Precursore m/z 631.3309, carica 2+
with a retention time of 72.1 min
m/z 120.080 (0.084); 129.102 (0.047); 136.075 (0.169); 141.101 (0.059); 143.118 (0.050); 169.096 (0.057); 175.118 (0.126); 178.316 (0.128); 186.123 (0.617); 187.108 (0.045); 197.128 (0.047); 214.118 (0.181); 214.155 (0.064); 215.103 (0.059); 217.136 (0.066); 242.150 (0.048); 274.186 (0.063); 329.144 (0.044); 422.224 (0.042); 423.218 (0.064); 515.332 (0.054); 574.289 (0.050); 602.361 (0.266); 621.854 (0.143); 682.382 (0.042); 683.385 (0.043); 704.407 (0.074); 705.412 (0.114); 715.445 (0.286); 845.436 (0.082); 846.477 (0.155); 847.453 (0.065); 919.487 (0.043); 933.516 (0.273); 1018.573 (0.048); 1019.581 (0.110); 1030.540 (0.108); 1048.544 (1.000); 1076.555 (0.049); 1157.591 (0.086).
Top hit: NVDSMLSQIVR
ID confidence: 0.99
Other contenders: -
Mods: none
Precursor error: -1.9 ppm
Bonds covered: 8 of 10
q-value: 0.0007
Observed mass: 1260.647 Da
Ion assignments: y9 at 1048.544; a2 at 186.123; y6 at 715.445; y8 at 933.516; y5 at 602.361; b2 at 214.118; y7 at 846.477; y1 at 175.118; y9-H2O at 1030.540; internal QI-CO at 214.155; y2 at 274.186; internal VD at 215.103; y4 at 515.332; internal QI at 242.150; internal VD-CO at 187.108; b3 at 329.144

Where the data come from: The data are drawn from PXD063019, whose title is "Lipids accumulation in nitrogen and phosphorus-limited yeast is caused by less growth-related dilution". Species in the dataset: Yarrowia lipolytica and Rhodotorula toruloides. Experimental condition: strain: IFO0880; material: cells; method: label-free data-dependent acquisition, Orbitrap Fusion Lumos. Digestion protease: trypsin. The technique used to fragment the peptides was HCD.